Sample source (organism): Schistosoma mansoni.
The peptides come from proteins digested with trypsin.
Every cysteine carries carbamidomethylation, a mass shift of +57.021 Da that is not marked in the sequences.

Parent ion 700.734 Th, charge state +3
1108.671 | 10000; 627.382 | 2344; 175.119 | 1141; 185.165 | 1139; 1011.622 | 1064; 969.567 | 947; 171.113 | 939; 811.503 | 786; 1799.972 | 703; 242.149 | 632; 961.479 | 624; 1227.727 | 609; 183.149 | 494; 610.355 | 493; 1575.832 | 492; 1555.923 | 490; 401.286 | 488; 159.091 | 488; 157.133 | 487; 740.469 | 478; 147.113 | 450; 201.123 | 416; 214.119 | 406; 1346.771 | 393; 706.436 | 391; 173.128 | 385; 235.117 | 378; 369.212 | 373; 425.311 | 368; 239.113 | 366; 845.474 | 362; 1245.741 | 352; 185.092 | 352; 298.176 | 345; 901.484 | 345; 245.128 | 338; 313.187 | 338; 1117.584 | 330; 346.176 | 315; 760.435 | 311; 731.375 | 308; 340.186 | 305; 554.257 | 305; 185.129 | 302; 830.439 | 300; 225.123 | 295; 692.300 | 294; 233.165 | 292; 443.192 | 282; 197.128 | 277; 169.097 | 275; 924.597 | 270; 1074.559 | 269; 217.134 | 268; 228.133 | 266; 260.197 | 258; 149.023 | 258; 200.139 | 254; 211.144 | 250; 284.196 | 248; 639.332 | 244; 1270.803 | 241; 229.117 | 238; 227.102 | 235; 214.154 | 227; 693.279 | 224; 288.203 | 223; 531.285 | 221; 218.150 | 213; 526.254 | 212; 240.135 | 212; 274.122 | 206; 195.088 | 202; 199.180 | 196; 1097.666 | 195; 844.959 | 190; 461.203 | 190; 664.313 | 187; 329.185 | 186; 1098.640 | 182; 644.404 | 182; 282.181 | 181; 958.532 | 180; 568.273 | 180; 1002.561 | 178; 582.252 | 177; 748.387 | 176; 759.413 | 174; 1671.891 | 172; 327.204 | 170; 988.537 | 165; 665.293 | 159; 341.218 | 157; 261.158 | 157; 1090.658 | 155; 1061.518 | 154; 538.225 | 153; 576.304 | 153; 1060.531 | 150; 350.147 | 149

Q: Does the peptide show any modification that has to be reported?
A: No, none.

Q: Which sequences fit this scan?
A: VAIQLNDTHPSLAIPELLR
ID confidence: very high
Could also be: nothing close

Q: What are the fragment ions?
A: internal AI-28 (157.133); b(2) (171.113); internal SL-28 (173.128); y(1) (175.119); internal IP-28 (183.149); internal PS (185.092); internal AI (185.129); internal LN-28 (200.139); internal SL (201.123); internal IP (211.144); internal IQ-28 (214.154); internal PE (227.102); internal LN (228.133); internal HP (235.117); internal TH (239.113); internal IQ (242.149); internal AIP (282.181); b(3) (284.196); y(2) (288.203); internal PSL (298.176); internal AIQ (313.187); internal IPE (340.186); internal PSLA (369.212); y(3) (401.286); y(5)-17 (610.355); y(5) (627.382); y(6) (740.469); y(7) (811.503); y(15)^2 (844.959); y(8) (924.597); y(9) (1011.622); y(10)-18 (1090.658); y(10) (1108.671); y(11)-18 (1227.727); y(11) (1245.741); y(12) (1346.771); y(14) (1575.832); y(15)-17 (1671.891); y(16)-17 (1799.972)

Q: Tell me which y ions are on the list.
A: y1, y2, y3, y5, y6, y7, y8, y9, y10, y11, y12, y14 and y15.

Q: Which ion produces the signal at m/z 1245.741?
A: The signal at m/z 1245.741 corresponds to y(11), namely the last 11 residues (HPSLAIPELLR), charge 1+.

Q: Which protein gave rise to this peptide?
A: Alpha-1,4 glucan phosphorylase (A0A3Q0KNL7), residues 327 to 345.

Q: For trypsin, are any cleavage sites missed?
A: Missed cleavages: none.